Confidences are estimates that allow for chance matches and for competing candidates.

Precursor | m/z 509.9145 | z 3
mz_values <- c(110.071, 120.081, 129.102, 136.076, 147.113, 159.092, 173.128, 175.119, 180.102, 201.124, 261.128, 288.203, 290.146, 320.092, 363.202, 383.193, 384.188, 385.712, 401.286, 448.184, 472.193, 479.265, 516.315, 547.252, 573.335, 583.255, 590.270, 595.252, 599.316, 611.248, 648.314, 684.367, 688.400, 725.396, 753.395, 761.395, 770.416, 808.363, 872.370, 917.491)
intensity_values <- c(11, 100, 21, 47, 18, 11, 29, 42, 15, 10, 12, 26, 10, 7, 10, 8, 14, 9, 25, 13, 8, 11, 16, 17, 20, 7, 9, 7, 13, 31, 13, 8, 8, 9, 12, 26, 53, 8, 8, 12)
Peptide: KGDM[Oxidation]YFNT[Dehydrated]GDLLR
Estimated confidence: 90%
Formula: C67H102N18O21S; Calculated mass: 1526.7188 Da; Error: +1.9 ppm; Explained intensity: 64%; Cleavages seen: 9 of 12; Precursor neutral mass: 1526.722 Da; Order not shown by the fragments: K1-M4
Fragment assignments: 175.119 -> y1, 288.203 -> y2, 401.286 -> y3, 516.315 -> y4, 573.335 -> y5, 770.416 -> y7, 385.712 -> y7++, 917.491 -> y8, 448.184 -> b4, 611.248 -> b5, 872.370 -> b7, 753.395 -> y7-NH3, 384.188 -> b4-CH4SO, 547.252 -> b5-CH4SO, 808.363 -> b7-CH4SO, 583.255 -> a5, 320.092 -> int. GDM[Oxidation], 120.081 -> imm F, 136.076 -> imm Y

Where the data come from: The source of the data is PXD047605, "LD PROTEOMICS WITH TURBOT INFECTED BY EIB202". The sample was prepared from Scophthalmus maximus. Proteolysis was carried out with trypsin. Fragment spectra were generated by HCD and measured on Q Exactive HF.